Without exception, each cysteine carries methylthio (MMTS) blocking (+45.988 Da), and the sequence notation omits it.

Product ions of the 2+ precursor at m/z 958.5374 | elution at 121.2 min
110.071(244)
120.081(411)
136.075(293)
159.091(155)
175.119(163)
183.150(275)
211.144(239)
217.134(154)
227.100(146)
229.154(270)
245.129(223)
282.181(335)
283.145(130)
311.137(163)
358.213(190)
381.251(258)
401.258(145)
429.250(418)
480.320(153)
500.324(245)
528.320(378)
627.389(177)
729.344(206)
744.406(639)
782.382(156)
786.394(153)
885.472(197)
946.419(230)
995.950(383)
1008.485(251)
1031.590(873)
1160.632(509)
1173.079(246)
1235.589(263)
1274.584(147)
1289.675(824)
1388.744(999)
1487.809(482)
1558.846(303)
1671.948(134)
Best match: FPLAVVEEPITVEVAFR [near certain, 99%]
Elemental formula: C91H142N20O25 | Calculated monoisotopic mass: 1915.0455 Da | Precursor error: +7.7 ppm | Intensity explained: 72% | Cleavages seen: 8 of 16 | Organism: Rattus norvegicus | Neutral mass: 1915.060 Da
Marked peaks: {"175.12": "y1", "1031.59": "y9", "1160.63": "y10", "1289.68": "y11", "1388.74": "y12", "1487.81": "y13", "744.41": "y13(2+)", "1558.85": "y14", "1671.95": "y15", "245.13": "b2", "358.21": "b3", "429.25": "b4", "528.32": "b5", "627.39": "b6", "885.47": "b8", "217.13": "a2", "401.26": "a4", "500.32": "a5", "183.15": "int. PL-28", "211.14": "int. PL", "282.18": "int. PLA", "381.25": "int. PLAV", "480.32": "int. PLAVV", "120.08": "immonium F"}

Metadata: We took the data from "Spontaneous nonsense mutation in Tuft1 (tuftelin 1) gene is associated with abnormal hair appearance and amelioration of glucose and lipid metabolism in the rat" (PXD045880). Organism(s): Rattus norvegicus. Experimental condition: strain: BXH6 recombinant inbred; material: liver; genotype: wild type. For digestion, trypsin was used. These are HCD spectra acquired on Orbitrap Exploris 480.